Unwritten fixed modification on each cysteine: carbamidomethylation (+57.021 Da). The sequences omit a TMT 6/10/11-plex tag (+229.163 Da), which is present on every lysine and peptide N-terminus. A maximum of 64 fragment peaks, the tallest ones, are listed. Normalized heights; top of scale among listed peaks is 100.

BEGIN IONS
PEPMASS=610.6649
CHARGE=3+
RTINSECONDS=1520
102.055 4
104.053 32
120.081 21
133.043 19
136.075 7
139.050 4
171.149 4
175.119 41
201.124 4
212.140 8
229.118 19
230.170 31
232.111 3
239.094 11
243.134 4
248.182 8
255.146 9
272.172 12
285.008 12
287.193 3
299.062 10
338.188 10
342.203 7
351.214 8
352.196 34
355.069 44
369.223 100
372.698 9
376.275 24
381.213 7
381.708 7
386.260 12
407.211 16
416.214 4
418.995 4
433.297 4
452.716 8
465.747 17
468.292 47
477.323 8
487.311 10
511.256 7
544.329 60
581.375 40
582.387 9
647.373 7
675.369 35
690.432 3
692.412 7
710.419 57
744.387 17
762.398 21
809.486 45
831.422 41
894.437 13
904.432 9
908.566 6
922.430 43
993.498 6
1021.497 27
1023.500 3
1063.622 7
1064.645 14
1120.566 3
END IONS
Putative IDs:
1. GVTGMSCVVELVPPR (confidence 99%)
Modifications: only the fixed ones
Molecular formula: C76[13C]4H137N20[15N]O23S2
Calculated mass: 1828.9742 Da
Precursor error: -0.7 ppm
Share of listed intensity explained: 69%
Cleavages seen: 14 of 14
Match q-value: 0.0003
Order not shown by the fragments: none
Assigned peaks: 369.223: y3; 544.329: b4; 710.419: y6; 468.292: y4; 809.486: y7; 922.430: b7; 175.119: y1; 581.375: y5; 675.369: b5; 352.196: y3-NH3; 104.053: imm(M); 230.170: intact tag; 1021.497: b8; 762.398: b6; 133.043: imm(C(cam)); 229.118: internal VE; 744.387: b6-H2O; 894.437: a7; 386.260: b2; 272.172: y2; 487.311: b3; 255.146: y2-NH3; 351.214: y3-H2O; 647.373: a5; 342.203: internal VEL; 692.412: y6-H2O; 993.498: a8; 102.055: imm(E); 201.124: internal VT; 243.134: internal EL; 287.193: b1; 1120.566: b9

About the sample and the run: The sample was prepared from Qipengyuania flava. The study asks how the cold-seep bacterium Erythrobacter flavus 21-3, which lacks the Sox complex, oxidises thiosulfate and makes zero-valent sulfur. TMT proteomics compared cells grown in 2216E medium with or without 40 mM thiosulfate, harvested at 18 h and 36 h, in three biological replicates. Candidate genes were then tested with knockout mutants. Cells lysed in 8 M urea with sonication, reduced, alkylated and digested with trypsin; TMT labelled; high-pH reversed-phase fractionation into 18 fractions; nanoLC-MS/MS on a Q Exactive Plus with an EASY-nLC 1000. Sample conditions: strain: 21-3; genome: CP032228; material: cells; genotype: wild type; medium: 2216E marine broth in artificial seawater. Digestion: trypsin. Run on Q Exactive Plus, fragmented with HCD.